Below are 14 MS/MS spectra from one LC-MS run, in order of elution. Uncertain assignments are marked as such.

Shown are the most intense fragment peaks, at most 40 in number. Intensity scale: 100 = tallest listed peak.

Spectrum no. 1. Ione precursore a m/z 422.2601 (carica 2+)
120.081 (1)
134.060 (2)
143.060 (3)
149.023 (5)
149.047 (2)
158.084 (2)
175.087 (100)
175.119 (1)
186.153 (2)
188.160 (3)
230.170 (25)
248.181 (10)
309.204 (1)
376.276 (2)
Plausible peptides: no peptide assigned

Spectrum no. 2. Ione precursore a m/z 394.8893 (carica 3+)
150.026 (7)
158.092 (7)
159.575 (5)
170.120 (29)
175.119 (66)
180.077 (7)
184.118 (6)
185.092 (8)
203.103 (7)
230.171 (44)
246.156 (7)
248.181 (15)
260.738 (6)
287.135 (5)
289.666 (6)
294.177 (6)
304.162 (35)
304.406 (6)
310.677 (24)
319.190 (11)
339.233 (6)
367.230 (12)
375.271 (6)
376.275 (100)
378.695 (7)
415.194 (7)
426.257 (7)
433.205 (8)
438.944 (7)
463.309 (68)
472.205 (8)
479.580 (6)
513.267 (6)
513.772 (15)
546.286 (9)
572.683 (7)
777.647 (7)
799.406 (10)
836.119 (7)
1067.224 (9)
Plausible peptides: {"[TMT6plex]-HNRLEER": 0.80}
Peak identities: 175.119 -> y1, 304.162 -> y2, 433.205 -> y3, 546.286 -> y4, 367.230 -> b1, 184.118 -> b1 2+, 319.190 -> b3 2+, 158.092 -> y1-NH3, 287.135 -> y2-NH3, 415.194 -> y3-H2O, 799.406 -> y6-NH3, 310.677 -> b3-NH3 2+, 339.233 -> a1, 230.171 -> tag ion

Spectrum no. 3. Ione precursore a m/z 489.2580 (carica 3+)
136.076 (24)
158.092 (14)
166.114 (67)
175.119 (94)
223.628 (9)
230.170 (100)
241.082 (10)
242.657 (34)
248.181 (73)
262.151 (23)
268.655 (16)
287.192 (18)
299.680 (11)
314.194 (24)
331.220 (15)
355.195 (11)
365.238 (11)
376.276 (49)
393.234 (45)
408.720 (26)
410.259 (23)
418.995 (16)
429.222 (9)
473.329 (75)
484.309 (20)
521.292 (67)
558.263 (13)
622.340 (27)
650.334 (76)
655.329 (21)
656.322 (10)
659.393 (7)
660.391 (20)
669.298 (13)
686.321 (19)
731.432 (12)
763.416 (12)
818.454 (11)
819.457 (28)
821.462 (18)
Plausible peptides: {"[TMT6plex]-YQEIQEDRR": 0.98}
Cleavages seen: 7 of 8
Order not shown by the fragments: Q5-E6
Peak identities: 175.119 -> y1, 331.220 -> y2, 166.114 -> y2 2+, 223.628 -> y3 2+, 408.720 -> y6 2+, 393.234 -> b1, 521.292 -> b2, 650.334 -> b3, 763.416 -> b4, 158.092 -> y1-NH3, 314.194 -> y2-NH3, 429.222 -> y3-NH3, 558.263 -> y4-NH3, 686.321 -> y5-NH3, 365.238 -> a1, 622.340 -> a3, 136.076 -> Y immonium, 230.170 -> tag ion

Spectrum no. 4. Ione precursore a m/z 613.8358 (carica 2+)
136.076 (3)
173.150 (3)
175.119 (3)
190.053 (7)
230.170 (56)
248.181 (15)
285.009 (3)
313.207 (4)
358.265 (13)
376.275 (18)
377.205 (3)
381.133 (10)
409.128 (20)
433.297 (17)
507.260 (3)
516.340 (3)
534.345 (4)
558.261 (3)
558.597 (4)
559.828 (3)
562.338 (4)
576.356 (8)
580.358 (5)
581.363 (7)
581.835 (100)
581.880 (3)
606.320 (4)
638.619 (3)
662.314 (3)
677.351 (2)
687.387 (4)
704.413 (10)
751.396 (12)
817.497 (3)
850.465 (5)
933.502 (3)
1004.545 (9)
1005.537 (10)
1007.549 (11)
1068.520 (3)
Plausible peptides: {"[TMT6plex]-M[Oxidation]VGC[Carbamidomethyl]TGK[TMT6plex]": 0.99}
Cleavages seen: 5 of 6
Order not shown by the fragments: G3-C4
Peak identities: 376.275 -> y1, 433.297 -> y2, 534.345 -> y3, 751.396 -> y5, 850.465 -> y6, 377.205 -> b1, 358.265 -> y1-H2O, 677.351 -> y4-NH3, 581.835 -> precursor-CH4SO 2+, 230.170 -> tag ion

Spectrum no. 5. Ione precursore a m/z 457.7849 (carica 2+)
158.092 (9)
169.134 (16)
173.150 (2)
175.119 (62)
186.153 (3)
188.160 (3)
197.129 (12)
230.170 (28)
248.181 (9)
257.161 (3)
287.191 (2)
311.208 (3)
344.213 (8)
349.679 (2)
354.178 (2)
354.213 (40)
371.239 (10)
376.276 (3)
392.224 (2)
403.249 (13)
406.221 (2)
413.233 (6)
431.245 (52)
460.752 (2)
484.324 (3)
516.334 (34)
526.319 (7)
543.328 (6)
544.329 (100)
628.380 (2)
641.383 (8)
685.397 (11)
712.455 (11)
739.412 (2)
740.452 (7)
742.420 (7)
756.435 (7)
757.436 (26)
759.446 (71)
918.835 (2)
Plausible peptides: {"[TMT6plex]-GGSLPVR": 0.98}
Cleavages seen: 6 of 6
Order not shown by the fragments: none
Peak identities: 175.119 -> y1, 371.239 -> y3, 484.324 -> y4, 628.380 -> y6, 287.191 -> b1, 344.213 -> b2, 431.245 -> b3, 544.329 -> b4, 641.383 -> b5, 740.452 -> b6, 158.092 -> y1-NH3, 257.161 -> y2-NH3, 354.213 -> y3-NH3, 413.233 -> b3-H2O, 526.319 -> b4-H2O, 403.249 -> a3, 516.334 -> a4, 712.455 -> a6, 169.134 -> int. PV-CO, 197.129 -> int. PV, 230.170 -> tag ion

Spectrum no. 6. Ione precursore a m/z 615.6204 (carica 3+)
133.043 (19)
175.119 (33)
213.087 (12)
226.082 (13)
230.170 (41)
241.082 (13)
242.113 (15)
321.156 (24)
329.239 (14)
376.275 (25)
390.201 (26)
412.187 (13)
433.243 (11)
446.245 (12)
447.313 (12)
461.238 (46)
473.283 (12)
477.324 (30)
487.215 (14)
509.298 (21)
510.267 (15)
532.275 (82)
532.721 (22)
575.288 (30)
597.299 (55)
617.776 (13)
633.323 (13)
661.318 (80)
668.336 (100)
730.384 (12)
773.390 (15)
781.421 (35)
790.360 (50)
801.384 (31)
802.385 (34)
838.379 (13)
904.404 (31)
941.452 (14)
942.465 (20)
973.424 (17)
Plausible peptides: {"[TMT6plex]-C[Carbamidomethyl]AAEENC[Carbamidomethyl]LASTAYR": 0.99}
Cleavages seen: 11 of 13
Order not shown by the fragments: T11-Y13
Peak identities: 175.119 -> y1, 510.267 -> y4, 597.299 -> y5, 668.336 -> y6, 781.421 -> y7, 941.452 -> y8, 390.201 -> b1, 461.238 -> b2, 532.275 -> b3, 661.318 -> b4, 790.360 -> b5, 904.404 -> b6, 321.156 -> y2-NH3, 433.243 -> a2, 633.323 -> a4, 133.043 -> C(cam) immonium, 230.170 -> tag ion
Further peaks fit a co-eluting peptide: [TMT6plex]-SEEPEVPDQEGLQR (3+, m/z 614.64): 446.245 -> b2, 473.283 -> y4, 575.288 -> b3, 730.384 -> y6, 801.384 -> b5, 942.465 -> y8

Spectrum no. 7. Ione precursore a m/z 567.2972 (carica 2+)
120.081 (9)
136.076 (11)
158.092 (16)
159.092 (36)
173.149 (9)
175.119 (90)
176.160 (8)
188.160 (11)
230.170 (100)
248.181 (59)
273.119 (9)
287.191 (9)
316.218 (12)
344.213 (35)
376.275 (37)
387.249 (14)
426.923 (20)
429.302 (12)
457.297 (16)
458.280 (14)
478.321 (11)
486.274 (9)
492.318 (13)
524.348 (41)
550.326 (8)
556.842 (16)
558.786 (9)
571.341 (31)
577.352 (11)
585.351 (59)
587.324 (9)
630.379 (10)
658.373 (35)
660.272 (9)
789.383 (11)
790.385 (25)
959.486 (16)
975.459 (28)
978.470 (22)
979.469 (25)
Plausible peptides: {"[TMT6plex]-NLNSWDR": 0.75}
Peak identities: 175.119 -> y1, 790.385 -> y6, 344.213 -> b1, 457.297 -> b2, 571.341 -> b3, 658.373 -> b4, 959.486 -> b6, 158.092 -> y1-NH3, 273.119 -> y2-NH3, 660.272 -> y5-NH3, 316.218 -> a1, 429.302 -> a2, 630.379 -> a4, 558.786 -> precursor-NH3 2+, 159.092 -> W immonium, 230.170 -> tag ion

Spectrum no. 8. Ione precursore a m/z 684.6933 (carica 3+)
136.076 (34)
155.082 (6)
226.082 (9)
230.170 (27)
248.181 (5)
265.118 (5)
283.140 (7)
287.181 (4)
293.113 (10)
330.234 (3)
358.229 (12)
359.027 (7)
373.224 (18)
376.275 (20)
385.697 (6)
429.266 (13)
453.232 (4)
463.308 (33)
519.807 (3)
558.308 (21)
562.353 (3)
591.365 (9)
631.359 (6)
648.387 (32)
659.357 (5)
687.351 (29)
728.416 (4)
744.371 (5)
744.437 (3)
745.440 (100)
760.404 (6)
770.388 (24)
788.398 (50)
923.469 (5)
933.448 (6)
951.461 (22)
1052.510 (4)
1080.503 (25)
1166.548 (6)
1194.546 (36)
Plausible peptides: {"[TMT6plex]-QAEETYENIPGQSK[TMT6plex]": 0.99}
Cleavages seen: 13 of 13
Order not shown by the fragments: none
Peak identities: 376.275 -> y1, 463.308 -> y2, 591.365 -> y3, 648.387 -> y4, 745.440 -> y5, 373.224 -> y5 2+, 358.229 -> b1, 429.266 -> b2, 558.308 -> b3, 687.351 -> b4, 788.398 -> b5, 951.461 -> b6, 1080.503 -> b7, 1194.546 -> b8, 287.181 -> y3-H2O 2+, 631.359 -> y4-NH3, 728.416 -> y5-NH3, 770.388 -> b5-H2O, 933.448 -> b6-H2O, 330.234 -> a1, 659.357 -> a4, 760.404 -> a5, 923.469 -> a6, 1052.510 -> a7, 1166.548 -> a8, 155.082 -> int. PG, 265.118 -> int. TY, 283.140 -> int. PGQ, 293.113 -> int. YE, 136.076 -> Y immonium, 230.170 -> tag ion

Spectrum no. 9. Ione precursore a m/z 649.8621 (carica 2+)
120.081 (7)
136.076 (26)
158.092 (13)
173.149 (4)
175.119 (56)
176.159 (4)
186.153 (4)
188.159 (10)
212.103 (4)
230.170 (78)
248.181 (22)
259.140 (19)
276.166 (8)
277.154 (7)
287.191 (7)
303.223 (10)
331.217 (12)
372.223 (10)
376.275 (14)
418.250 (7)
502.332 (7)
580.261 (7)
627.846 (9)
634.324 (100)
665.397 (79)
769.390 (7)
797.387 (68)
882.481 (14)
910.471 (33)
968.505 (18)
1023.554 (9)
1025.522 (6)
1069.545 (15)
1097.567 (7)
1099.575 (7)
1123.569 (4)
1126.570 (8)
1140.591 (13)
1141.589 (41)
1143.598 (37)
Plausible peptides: {"[TMT6plex]-TSTDYLLTR": 0.99}
Cleavages seen: 7 of 8
Order not shown by the fragments: T3-D4
Peak identities: 175.119 -> y1, 276.166 -> y2, 502.332 -> y4, 665.397 -> y5, 968.505 -> y8, 331.217 -> b1, 418.250 -> b2, 634.324 -> b4, 797.387 -> b5, 910.471 -> b6, 1023.554 -> b7, 158.092 -> y1-NH3, 259.140 -> y2-NH3, 372.223 -> y3-NH3, 303.223 -> a1, 769.390 -> a5, 882.481 -> a6, 277.154 -> int. YL, 136.076 -> Y immonium, 230.170 -> tag ion

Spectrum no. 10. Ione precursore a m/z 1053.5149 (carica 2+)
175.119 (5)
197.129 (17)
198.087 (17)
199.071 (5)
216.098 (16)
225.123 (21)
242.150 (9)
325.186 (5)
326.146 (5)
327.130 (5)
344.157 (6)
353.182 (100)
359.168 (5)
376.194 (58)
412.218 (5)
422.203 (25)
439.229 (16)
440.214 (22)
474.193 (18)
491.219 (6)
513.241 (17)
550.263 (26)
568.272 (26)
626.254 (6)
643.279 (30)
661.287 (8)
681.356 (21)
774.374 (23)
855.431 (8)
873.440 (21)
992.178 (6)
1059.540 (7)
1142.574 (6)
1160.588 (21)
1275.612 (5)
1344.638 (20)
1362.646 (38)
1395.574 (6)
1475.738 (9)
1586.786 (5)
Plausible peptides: no reliable match

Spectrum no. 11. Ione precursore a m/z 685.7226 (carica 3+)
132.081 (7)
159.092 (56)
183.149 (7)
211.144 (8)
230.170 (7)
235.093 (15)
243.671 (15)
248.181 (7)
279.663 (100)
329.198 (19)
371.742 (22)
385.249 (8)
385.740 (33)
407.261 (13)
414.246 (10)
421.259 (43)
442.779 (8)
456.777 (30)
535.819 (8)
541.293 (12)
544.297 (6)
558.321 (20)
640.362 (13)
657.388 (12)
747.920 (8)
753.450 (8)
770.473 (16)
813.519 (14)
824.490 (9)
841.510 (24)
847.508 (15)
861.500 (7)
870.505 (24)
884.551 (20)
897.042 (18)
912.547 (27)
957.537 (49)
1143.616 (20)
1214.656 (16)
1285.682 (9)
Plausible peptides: unknown

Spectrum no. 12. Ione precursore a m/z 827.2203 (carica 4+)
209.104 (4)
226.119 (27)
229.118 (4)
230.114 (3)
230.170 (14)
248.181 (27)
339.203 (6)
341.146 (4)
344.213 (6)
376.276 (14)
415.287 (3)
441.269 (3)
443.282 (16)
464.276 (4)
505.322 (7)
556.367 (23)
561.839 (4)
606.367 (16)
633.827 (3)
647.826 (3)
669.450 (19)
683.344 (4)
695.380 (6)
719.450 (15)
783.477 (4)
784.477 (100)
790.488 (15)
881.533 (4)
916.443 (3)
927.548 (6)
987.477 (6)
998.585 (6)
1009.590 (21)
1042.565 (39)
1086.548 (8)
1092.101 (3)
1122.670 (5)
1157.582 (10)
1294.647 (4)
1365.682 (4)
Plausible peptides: no peptide assigned

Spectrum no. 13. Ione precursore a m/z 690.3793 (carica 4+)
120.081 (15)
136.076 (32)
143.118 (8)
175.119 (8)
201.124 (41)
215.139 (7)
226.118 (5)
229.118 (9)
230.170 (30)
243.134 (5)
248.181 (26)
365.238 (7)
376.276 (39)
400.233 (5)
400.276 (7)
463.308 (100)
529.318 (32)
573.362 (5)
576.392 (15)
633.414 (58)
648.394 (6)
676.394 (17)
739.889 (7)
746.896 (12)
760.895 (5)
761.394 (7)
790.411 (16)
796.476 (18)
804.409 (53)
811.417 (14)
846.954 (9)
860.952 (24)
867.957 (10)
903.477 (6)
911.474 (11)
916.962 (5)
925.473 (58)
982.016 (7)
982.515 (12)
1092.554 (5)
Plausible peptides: {"[TMT6plex]-DITGLREATEYEIELYGISK[TMT6plex]": 0.90}
Cleavages seen: 9 of 19
Order not shown by the fragments: D1-Y11
Peak identities: 376.276 -> y1, 463.308 -> y2, 576.392 -> y3, 633.414 -> y4, 796.476 -> y5, 739.889 -> b11 2+, 804.409 -> b12 2+, 860.952 -> b13 2+, 925.473 -> b14 2+, 982.016 -> b15 2+, 916.962 -> b14-NH3 2+, 201.124 -> int. IS, 215.139 -> int. IT, 243.134 -> int. EI, 136.076 -> Y immonium, 230.170 -> tag ion, 982.515 -> b15 2+ 13C

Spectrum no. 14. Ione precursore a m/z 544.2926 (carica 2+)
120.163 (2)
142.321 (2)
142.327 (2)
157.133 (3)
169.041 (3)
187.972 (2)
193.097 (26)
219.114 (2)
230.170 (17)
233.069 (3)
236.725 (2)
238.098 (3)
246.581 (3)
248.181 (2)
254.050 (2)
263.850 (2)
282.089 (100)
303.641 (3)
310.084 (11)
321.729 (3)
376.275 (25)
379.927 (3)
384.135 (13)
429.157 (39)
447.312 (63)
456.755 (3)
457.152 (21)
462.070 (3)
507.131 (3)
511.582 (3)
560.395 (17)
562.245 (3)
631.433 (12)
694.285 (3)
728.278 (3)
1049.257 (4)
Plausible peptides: none found

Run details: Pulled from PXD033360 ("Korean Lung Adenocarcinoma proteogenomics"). Sample origin: Homo sapiens. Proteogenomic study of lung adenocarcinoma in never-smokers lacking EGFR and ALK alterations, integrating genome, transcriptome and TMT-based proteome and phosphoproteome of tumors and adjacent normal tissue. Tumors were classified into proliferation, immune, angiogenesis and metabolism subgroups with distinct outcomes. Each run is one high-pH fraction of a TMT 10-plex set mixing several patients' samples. Recorded for this sample: material: lung tissue; clinical group: never-smoker lung adenocarcinoma without EGFR or ALK alteration; extract: tryptic peptides, high-pH reversed-phase fraction, global proteome; fraction: 15. Enzyme: trypsin. MS instrument: Q Exactive | fragmentation: HCD.